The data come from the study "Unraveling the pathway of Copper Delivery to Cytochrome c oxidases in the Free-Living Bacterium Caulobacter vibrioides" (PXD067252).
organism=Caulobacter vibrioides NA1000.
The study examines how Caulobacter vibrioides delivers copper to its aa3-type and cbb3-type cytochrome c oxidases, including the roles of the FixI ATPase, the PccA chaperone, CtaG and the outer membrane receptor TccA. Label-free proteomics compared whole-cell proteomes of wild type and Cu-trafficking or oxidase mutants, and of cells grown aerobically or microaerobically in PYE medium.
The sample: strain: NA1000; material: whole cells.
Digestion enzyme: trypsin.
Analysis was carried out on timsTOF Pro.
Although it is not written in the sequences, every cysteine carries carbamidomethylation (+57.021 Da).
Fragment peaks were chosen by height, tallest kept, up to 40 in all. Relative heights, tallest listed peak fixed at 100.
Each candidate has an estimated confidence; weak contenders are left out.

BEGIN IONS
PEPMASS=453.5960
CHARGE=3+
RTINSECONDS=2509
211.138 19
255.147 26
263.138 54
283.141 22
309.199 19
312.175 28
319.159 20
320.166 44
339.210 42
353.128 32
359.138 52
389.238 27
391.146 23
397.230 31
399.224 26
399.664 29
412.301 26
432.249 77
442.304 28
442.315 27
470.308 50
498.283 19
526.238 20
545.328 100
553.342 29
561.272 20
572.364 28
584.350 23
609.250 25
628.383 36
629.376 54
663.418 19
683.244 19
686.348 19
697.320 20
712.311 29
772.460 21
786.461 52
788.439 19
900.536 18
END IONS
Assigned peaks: y5+ at 545.328; y4+ at 432.249; b4+ at 470.308; b3-H2O+ at 339.210; b6+ at 628.383; b5-H2O+ at 553.342; a4+ at 442.315; b7-NH3++ at 399.224; y3+ at 319.159; y7+ at 788.439
Candidate sequences:
1. RLSLTGWLLGDK [99%]
PTMs: none
Precursor mass error: -4.1 ppm
Share of listed intensity explained: 34%
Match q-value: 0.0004
From protein: Prolyl 4-hydroxylase, alpha subunit (CCNA_02912, A0A0H3CBT9)
Organism: Caulobacter vibrioides
Neutral mass: 1357.766 Da